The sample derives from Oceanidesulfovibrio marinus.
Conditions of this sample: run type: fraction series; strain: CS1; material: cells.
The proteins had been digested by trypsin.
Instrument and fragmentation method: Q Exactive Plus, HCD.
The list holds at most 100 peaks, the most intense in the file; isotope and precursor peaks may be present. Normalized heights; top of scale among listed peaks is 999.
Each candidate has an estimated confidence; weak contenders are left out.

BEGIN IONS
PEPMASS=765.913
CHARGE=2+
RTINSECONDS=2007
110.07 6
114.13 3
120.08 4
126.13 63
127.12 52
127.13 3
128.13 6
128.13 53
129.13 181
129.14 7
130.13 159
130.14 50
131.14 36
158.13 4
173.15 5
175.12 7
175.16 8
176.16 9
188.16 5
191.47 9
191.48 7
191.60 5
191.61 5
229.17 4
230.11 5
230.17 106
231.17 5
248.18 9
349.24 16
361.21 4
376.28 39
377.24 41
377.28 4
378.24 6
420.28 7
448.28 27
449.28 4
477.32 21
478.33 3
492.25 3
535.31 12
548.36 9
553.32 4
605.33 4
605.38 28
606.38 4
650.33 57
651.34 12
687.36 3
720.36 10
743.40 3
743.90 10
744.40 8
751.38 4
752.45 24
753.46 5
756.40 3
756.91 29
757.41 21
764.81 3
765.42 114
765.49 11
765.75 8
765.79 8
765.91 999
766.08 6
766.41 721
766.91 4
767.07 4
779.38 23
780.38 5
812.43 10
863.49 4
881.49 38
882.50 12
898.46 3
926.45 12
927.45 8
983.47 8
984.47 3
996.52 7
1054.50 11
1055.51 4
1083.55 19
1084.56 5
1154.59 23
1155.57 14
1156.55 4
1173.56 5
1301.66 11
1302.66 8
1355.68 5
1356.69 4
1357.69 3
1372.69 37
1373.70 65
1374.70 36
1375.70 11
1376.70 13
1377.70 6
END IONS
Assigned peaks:
  376.28 y1 +K[TMT6plex]
  477.32 y2 +T
  548.36 y3 +A
  605.38 y4 +G
  752.45 y5 +F
  881.49 y6 +E
  996.52 y7 +D
  1083.55 y8 +S
  1154.59 y9 +A
  377.24 b1 +[TMT6plex]-F
  448.28 b2 +A
  535.31 b3 +S
  650.33 b4 +D
  779.38 b5 +E
  926.45 b6 +F
  983.47 b7 +G
  1054.50 b8 +A
  863.49 y6-H2O
  349.24 a1
  420.28 a2
  751.38 a5
  898.46 a6
  756.91 precursor-H2O^2
  765.91 precursor^2
  230.11 internal GAT
  120.08 immonium F
  230.17 whole tag
  126.13 reporter
  127.12 reporter
  127.13 reporter
  128.13 reporter
  128.13 reporter
  129.13 reporter
  129.14 reporter
  130.13 reporter
  130.14 reporter
  131.14 reporter
  231.17 whole tag M+1
  377.28 y1 M+1
  378.24 b1 M+1
  449.28 b2 M+1
  478.33 y2 M+1
  606.38 y4 M+1
  651.34 b4 M+1
  753.46 y5 M+1
  757.41 precursor-H2O^2 M+1
  766.41 precursor^2 M+1
  766.91 precursor^2 M+2
  780.38 b5 M+1
  882.50 y6 M+1
  927.45 b6 M+1
  984.47 b7 M+1
  1055.51 b8 M+1
  1084.56 y8 M+1
Putative peptide: [TMT6plex]-FASDEFGATK[TMT6plex] (prob. 0.99)
Formula: C64[13C]8H109N13[15N]2O21
Cleavages seen: 9 of 9
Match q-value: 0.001
Specificity: one end was not made by the enzyme
Stretches of unproven order: none